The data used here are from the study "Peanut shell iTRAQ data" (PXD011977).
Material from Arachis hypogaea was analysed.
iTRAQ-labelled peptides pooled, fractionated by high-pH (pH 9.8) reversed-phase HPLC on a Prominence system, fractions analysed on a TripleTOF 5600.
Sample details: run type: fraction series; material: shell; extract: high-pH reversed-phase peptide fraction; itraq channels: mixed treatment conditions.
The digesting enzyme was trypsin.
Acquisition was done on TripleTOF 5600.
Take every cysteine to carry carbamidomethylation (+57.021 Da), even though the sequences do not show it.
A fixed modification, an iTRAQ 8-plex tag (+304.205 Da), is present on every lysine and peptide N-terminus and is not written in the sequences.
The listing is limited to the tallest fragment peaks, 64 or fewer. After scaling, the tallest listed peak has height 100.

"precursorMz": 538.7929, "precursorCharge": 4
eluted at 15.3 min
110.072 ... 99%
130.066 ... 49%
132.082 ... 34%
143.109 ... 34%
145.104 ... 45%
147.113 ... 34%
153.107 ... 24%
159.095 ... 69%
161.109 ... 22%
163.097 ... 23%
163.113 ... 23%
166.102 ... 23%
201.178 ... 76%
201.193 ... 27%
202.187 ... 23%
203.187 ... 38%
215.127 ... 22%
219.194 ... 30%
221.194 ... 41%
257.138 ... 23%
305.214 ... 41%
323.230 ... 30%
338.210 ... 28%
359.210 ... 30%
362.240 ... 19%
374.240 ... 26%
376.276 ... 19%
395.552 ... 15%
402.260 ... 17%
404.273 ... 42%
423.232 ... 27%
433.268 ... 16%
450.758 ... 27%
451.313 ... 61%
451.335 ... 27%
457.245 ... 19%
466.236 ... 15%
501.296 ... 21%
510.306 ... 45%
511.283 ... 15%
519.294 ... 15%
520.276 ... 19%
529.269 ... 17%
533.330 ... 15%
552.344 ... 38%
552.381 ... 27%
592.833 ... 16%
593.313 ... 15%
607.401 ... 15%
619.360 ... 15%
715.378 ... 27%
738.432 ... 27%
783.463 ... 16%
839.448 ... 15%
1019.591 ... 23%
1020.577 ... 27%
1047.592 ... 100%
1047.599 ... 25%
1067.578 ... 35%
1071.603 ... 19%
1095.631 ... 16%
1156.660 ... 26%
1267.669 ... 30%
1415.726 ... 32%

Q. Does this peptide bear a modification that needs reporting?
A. No modifications to list.

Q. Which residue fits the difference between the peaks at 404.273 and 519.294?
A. They sit 115.021 apart, and that matches aspartate (D) (residue mass 115.027).

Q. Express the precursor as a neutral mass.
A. 2151.142 Da. Working: subtract the proton mass 1.00728 from the m/z, then multiply by 4.

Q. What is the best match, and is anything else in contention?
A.
1) VDRPGAFHTEWTK (confidence 98%)

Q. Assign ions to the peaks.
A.
ion	m/z
y1 +K	451.313
y3 +WT	738.432
b1 +V	404.273
b2 +D	519.294
b3^2 +R	338.210
b6^2 +PGA	450.758
b7 +F	1047.592
b8^2 +H	592.833
b8^3	395.552
b2-H2O	501.296
b9-H2O	1267.669
a1	376.276
a7	1019.591
H immonium	110.072

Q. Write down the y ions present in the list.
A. y1 and y3.

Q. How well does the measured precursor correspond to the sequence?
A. The m/z calculates to 538.7994, so the error is -12.1 ppm.

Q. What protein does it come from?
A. 6-phosphogluconate dehydrogenase, decarboxylating (Ahy_A04g020728, A0A445DIG0), residues 472 to 484; it is shared, with other genes numbering 1.